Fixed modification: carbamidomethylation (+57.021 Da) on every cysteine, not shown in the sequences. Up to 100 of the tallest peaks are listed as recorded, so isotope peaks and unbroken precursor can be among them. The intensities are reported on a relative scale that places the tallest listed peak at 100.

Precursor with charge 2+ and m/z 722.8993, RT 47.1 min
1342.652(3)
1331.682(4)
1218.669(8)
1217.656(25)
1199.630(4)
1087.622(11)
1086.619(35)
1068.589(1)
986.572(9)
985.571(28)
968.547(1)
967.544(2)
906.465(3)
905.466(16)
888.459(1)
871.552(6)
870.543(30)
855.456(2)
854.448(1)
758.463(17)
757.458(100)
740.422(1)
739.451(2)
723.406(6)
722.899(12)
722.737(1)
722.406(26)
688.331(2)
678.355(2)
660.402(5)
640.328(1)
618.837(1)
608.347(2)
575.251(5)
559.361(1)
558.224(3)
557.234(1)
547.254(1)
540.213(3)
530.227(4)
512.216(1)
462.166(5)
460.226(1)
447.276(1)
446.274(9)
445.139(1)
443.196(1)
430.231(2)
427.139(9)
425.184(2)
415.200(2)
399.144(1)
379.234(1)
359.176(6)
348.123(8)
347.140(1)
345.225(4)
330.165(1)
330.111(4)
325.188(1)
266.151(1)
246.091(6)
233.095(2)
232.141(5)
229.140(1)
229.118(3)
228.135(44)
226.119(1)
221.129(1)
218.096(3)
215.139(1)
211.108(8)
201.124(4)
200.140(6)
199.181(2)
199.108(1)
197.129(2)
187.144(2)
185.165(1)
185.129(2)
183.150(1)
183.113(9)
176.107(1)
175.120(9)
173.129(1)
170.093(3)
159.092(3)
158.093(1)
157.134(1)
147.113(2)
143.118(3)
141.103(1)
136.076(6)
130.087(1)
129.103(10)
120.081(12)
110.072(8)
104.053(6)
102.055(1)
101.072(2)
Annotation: 175.12 is y1; 232.14 is y2; 345.23 is y3; 446.27 is y4; 559.36 is y5; 660.40 is y6; 757.46 is y7; 379.23 is y7++; 870.54 is y8; 985.57 is y9; 1086.62 is y10; 1217.66 is y11; 228.14 is b2; 359.18 is b3; 460.23 is b4; 575.25 is b5; 688.33 is b6; 158.09 is y1-NH3; 739.45 is y7-H2O; 211.11 is b2-NH3; 443.20 is b4-NH3; 558.22 is b5-NH3; 200.14 is a2; 547.25 is a5; 722.90 is precursor++; 187.14 is internal TI-CO; 197.13 is internal TI-H2O; 199.11 is internal PT; 201.12 is internal DL-CO; 215.14 is internal TI; 218.10 is internal NM-CO; 229.12 is internal DL; 233.10 is internal MT; 246.09 is internal NM; 330.11 is internal MTD-H2O; 330.17 is internal TDL; 347.14 is internal NMT; 348.12 is internal MTD; 462.17 is internal NMTD; 104.05 is imm M; 229.14 is b2 M+1; 447.28 is y4 M+1; 723.41 is precursor++ M+1; 758.46 is y7 M+1; 871.55 is y8 M+1; 986.57 is y9 M+1; 1087.62 is y10 M+1; 1218.67 is y11 M+1
Call: INMTDLPTITLGR [very strong, 99%]
Modifications: none | Calculated mass: 1443.7755 Da | Intensity explained: 72% | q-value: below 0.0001 | Order not fixed by the main ion series: I1-N2

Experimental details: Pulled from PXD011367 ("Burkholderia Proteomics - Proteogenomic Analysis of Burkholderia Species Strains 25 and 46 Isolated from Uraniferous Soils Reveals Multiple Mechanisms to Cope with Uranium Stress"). In terms of species, the sample is from Burkholderia sp. H5.7(2011). Sample details: strain: SRS-46; genome: SAMN08567954; material: cells; treatment: untreated (no uranium); dose: 0 µM uranium; time: 1 day; medium: 4 M medium with 0.04% yeast extract. Protein digestion was performed with trypsin. Acquisition was done on Q Exactive.